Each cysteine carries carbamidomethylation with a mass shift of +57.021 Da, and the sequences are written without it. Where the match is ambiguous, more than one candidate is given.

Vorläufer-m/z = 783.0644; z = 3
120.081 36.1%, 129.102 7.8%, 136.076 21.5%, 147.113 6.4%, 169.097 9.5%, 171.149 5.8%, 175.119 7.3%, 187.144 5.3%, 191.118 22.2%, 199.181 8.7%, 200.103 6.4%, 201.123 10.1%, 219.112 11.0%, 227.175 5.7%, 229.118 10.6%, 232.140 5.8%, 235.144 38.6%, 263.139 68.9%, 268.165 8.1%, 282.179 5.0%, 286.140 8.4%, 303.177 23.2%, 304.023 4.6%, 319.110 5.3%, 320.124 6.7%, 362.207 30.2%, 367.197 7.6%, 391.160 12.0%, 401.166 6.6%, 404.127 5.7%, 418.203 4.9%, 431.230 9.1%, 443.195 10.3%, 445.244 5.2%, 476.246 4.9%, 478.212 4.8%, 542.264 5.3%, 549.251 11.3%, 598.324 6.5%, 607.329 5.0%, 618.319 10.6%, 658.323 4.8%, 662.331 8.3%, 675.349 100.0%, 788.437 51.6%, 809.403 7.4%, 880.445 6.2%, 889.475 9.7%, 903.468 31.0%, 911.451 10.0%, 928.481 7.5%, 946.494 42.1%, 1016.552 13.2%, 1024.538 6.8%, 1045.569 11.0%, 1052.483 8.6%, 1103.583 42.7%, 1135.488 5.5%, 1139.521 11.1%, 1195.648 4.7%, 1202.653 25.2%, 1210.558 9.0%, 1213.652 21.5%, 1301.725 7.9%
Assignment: AQGIDLQQGIIASGDAFIADSEK
Conf.: probable
Other possibilities: none
Modified residues: none; Calculated monoisotopic mass: 2346.1703 Da; Explained intensity: 16%; Measured neutral mass: 2346.171 Da; Order not fixed by the main ion series: A1-Q2, G3-L6, Q7-G9, G14-D15, D20-E22
Peak identities:
147.113: y1
478.212: y4
549.251: y5
662.331: y6
809.403: y7
880.445: y8
1052.483: y10
1139.521: y11
1210.558: y12
200.103: b2
598.324: b6
911.451: b9
1024.538: b10
129.102: y1-H2O
120.081: Imm-F
Probable co-eluting peptide: VYVVSLDLPFAQGR/2 at m/z 782.43, with y1 175.119, y2 232.140, b2 263.139, b3 362.207, y7 788.437, y8 903.468, y9 1016.552, y10 1103.583, y11 1202.653, y12 1301.725

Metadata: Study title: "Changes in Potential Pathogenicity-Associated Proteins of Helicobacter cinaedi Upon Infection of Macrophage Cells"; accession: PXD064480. The sample under study is from Helicobacter cinaedi CCUG 18818 = ATCC BAA-847. Experimental condition: strain: ATCC BAA-847. Enzyme: trypsin. Instrument of acquisition: Q Exactive HF.